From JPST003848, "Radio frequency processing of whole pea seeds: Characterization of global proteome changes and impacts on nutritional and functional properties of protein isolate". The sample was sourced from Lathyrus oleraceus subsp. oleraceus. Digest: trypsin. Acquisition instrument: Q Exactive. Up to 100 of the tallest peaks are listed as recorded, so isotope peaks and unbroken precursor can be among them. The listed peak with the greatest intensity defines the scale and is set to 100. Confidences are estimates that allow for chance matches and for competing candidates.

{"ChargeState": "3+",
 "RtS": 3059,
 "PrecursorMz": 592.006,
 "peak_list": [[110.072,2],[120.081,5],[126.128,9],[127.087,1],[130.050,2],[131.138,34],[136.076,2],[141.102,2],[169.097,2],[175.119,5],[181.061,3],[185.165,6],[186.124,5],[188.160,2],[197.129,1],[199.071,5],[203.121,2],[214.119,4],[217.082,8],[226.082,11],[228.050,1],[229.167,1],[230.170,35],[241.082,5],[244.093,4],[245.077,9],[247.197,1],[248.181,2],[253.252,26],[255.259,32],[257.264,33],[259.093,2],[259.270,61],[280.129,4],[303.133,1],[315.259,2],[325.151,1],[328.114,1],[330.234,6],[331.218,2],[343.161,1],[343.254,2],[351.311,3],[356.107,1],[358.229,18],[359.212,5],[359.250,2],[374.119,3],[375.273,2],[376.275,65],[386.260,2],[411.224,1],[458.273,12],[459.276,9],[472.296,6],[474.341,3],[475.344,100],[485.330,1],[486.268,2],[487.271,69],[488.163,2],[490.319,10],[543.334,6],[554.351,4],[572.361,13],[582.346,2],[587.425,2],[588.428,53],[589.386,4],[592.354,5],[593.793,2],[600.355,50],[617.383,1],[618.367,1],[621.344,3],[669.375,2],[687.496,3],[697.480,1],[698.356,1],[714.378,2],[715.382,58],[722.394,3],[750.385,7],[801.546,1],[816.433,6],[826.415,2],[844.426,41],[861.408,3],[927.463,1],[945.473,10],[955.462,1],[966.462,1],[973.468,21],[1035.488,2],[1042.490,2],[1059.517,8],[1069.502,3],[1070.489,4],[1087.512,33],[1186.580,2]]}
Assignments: 376.275 [y1 +K[TMT6plex]], 475.344 [y2 +V], 588.428 [y3 +I], 687.496 [y4 +V], 801.546 [y5 +N], 358.229 [b1 +[TMT6plex]-Q], 487.271 [b2 +E], 600.355 [b3 +I], 715.382 [b4 +N[Deamidated]], 844.426 [b5 +E], 973.468 [b6 +E], 1087.512 [b7 +N], 1186.580 [b8 +V], 359.250 [y1-NH3], 582.346 [b3-H2O], 698.356 [b4-NH3], 826.415 [b5-H2O], 955.462 [b6-H2O], 1069.502 [b7-H2O], 1070.489 [b7-NH3], 330.234 [a1], 572.361 [a3], 816.433 [a5], 945.473 [a6], 1059.517 [a7], 186.124 [int. NV-CO], 214.119 [int. NV], 217.082 [int. N[Deamidated]E-CO], 226.082 [int. EN-H2O], 241.082 [int. EE-H2O], 244.093 [int. EN], 245.077 [int. N[Deamidated]E], 259.093 [int. EE], 325.151 [int. ENV-H2O], 343.161 [int. ENV], 356.107 [int. N[Deamidated]EE-H2O], 374.119 [int. N[Deamidated]EE], 488.163 [int. N[Deamidated]EEN], 230.170 [intact tag], 126.128 [reporter], 131.138 [reporter]
Putative peptide: [TMT6plex]-QEIN[Deamidated]EENVIVK[TMT6plex]
Confidence: 0.99
Also possible: none close
PTMs: a TMT 6/10/11-plex tag on the N-terminus, deamidation on N4 and a TMT 6/10/11-plex tag on K11; Calculated monoisotopic mass: 1772.9926 Da; Share of listed intensity explained: 69%; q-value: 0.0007; Stretches of unproven order: none